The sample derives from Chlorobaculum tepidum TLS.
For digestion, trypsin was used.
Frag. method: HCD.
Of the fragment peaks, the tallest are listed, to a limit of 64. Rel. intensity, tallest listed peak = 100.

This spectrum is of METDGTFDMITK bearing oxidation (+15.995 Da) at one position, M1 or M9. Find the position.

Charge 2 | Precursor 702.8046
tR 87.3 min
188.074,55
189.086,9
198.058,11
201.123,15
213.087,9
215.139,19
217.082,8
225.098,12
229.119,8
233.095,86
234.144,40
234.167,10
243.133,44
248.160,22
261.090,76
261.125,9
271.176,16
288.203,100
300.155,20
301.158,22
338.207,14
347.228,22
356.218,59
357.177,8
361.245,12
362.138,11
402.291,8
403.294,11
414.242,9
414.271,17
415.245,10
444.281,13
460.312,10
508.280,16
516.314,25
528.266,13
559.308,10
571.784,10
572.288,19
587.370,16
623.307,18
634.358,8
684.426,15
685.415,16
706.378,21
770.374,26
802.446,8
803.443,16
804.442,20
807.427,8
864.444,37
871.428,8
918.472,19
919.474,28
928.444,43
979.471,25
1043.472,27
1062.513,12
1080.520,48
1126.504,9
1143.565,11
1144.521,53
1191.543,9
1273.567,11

b2 at 261.090, y8 at 928.444 and y10 at 1144.521: consistent with M9, not with M1. It is on M9, making the peptide METDGTFDM[Oxidation]ITK.

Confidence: 99%
Fragment assignments: a2 (233.095), b2 (261.090), y10 (1144.521), y10-CH4SO (1080.520), y8 (928.444), y8-CH4SO (864.444), y9 (1043.472), y6 (770.374), y9-CH4SO (979.471), y2 (248.160), y6-CH4SO (706.378), y5 (623.307), y4 (508.280), y4-CH4SO (444.281), y3 (361.245), y11 (1273.567), b3 (362.138), y5-CH4SO (559.308), y10-H2O (1126.504), y7-CH4SO (807.427), y7 (871.428)